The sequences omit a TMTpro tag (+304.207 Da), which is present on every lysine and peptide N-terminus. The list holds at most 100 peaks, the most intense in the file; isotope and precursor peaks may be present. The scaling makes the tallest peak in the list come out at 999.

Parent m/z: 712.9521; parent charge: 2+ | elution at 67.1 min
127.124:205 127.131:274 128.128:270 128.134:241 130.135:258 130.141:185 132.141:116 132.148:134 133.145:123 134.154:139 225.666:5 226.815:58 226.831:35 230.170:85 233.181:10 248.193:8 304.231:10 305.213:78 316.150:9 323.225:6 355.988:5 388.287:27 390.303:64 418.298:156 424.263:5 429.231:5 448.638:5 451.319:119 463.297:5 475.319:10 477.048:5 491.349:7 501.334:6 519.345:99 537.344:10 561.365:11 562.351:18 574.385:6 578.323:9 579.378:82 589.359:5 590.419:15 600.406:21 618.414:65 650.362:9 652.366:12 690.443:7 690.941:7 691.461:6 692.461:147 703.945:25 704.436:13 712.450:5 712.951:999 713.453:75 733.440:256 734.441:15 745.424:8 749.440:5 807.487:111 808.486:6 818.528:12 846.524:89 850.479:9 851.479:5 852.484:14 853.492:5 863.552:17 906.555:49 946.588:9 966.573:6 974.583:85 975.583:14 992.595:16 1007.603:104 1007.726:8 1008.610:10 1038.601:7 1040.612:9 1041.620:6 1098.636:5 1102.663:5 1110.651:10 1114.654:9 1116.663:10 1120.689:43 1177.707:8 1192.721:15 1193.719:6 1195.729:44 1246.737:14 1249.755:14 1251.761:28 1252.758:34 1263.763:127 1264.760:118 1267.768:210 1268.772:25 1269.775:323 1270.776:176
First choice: LTVDLQK (0.99)
Formula: C52[13C]14H115N11[15N]4O18 | Mass error: +0.1 ppm | Backbone bonds with an ion: 6 of 6 | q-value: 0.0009 | Protein: Uncharacterized protein (Bd2302, Q6MKT1) | Location: 122-128 | Protein's organism: Bdellovibrio bacteriovorus | Measured neutral mass: 1423.890 Da
What each peak is: 712.951 p(2+), 127.131 tag reporter, 128.128 tag reporter, 130.135 tag reporter, 733.440 b4, 128.134 tag reporter, 127.124 tag reporter, 130.141 tag reporter, 418.298 b1, 692.461 y3, 134.154 tag reporter, 132.148 tag reporter, 133.145 tag reporter, 451.319 y1, 132.141 tag reporter, 807.487 y4, 1007.603 y6, 519.345 b2, 846.524 b5, 974.583 b6, 579.378 y2, 305.213 intact tag, 713.453 p(2+)+i, 618.414 b3, 390.303 a1, 906.555 y5, 703.945 p-18(2+), 600.406 b3-18, 562.351 y2-17, 590.419 a3, 734.441 b4+i, 975.583 b6+i, 704.436 p-17(2+), 818.528 a5, 561.365 y2-18, 1008.610 y6+i, 316.150 int(TVD), 946.588 a6, 491.349 a2, 501.334 b2-18, 808.486 y4+i, 429.231 int(TVDL)

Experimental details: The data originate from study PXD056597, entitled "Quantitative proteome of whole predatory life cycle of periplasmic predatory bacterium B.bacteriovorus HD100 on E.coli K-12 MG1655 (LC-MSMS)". Sampled organism(s): Bdellovibrio bacteriovorus HD100. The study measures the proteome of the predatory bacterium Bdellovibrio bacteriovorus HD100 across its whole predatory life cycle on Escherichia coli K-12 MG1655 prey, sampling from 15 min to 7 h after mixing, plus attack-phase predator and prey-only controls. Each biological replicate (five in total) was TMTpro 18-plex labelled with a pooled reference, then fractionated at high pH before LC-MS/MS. Proteins were subjected to digestion with trypsin. Measurements were performed with Orbitrap Fusion Lumos as the instrument.